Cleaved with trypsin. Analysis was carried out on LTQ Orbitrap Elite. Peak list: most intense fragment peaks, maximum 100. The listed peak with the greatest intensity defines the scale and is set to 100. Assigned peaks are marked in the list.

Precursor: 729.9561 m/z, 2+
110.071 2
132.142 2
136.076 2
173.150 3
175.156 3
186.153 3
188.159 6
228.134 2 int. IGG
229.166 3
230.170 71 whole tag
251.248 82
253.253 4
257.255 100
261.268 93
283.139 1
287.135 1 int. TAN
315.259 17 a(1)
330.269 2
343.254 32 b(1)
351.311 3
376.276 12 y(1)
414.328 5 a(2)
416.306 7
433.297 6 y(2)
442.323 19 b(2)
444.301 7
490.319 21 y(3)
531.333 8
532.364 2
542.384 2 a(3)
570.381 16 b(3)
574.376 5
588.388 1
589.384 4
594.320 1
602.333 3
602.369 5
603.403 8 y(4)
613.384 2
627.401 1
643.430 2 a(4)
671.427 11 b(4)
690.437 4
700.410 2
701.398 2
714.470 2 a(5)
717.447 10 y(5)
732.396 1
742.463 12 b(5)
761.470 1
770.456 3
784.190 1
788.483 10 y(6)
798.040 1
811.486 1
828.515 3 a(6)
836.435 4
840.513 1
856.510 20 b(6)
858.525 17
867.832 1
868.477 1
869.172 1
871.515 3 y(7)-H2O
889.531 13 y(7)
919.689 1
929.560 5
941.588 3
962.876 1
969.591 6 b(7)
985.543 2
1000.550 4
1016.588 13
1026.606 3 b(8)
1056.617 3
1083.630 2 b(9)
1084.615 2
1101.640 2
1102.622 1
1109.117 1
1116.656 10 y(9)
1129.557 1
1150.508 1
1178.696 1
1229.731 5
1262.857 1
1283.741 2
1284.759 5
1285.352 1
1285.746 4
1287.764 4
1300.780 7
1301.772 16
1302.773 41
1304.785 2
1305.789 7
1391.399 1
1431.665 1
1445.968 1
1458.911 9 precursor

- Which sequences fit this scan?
  [TMT6plex]-LVQTANIGGK[TMT6plex] (prob. 99%)